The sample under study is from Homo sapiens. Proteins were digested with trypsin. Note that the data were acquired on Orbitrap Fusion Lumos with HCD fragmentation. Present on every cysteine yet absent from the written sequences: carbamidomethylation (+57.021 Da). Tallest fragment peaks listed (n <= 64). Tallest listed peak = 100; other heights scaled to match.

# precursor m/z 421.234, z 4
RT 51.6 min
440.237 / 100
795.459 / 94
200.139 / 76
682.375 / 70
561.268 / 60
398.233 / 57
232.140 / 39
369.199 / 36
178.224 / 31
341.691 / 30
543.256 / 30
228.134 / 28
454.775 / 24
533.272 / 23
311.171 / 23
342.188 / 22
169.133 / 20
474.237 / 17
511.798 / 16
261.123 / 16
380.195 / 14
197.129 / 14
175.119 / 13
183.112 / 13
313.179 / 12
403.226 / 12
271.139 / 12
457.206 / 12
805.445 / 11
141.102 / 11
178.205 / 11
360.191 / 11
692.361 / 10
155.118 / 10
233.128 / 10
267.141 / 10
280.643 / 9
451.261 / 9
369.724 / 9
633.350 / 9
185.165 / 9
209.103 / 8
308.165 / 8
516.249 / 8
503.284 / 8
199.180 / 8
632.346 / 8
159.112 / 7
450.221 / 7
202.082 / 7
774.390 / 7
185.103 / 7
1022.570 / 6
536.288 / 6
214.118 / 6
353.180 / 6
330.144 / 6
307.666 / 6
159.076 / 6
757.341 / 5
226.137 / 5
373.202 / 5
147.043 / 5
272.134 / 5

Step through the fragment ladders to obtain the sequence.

Precursor m/z 421.234 at 4+ works out to 1680.907 Da neutral mass.

y series, C-terminal residue first, counted from water plus a proton (19.018):
y1 175.119: +156.101 = R
y2 232.140: +57.021 = G
y3 369.199: +137.059 = H
y4 440.237: +71.038 = A
y ion 682.375: +242.138 = tentatively E + L/I, or K + N, order unknown
y ion 795.459: +113.084 = L/I
From the last y ion to the intact peptide (MH+): 886.46 = an open gap

Here is the b series, read from the N-terminus and starting from a proton (1.007):
b2 261.123: +260.116 = tentatively L/I + M(+15.99), or P + Y, order unknown
b3 360.191: +99.068 = V
b4 474.237: +114.046 = N
b5 561.268: +87.031 = S

b 561.268 plus y 795.459 differs from the neutral mass plus two protons by 326.19 = an open gap

So far the sequence reads [260.116]VNS[326.19]L[242.138]AHGR, with masses in place of the unread parts. Any L could be I.

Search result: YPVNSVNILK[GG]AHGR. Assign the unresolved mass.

Gap 260.116 -> YP (260.116)
Gap 326.19 -> VNI (326.195)
Gap 242.138 -> K[GG] (242.138)
The peptide's calculated mass is 1680.906 Da.

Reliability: 98%
Identified fragments: internal PV-CO 169.133, y1 175.119, y3^2 185.103, internal PV 197.129, internal NI-CO 200.139, internal NS 202.082, internal AH 209.103, internal VN 214.118, internal NI 228.134, y2 232.140, a2 233.128, b2 261.123, internal PVN 311.171, y5^2 341.691, b3 360.191, y3 369.199, y6^2 398.233, y4 440.237, y7^2 454.775, b4-NH3 457.206, b4 474.237, y8-NH3^2 503.284, y8^2 511.798, a5 533.272, b5-H2O 543.256, b5 561.268, y5 682.375, y6 795.459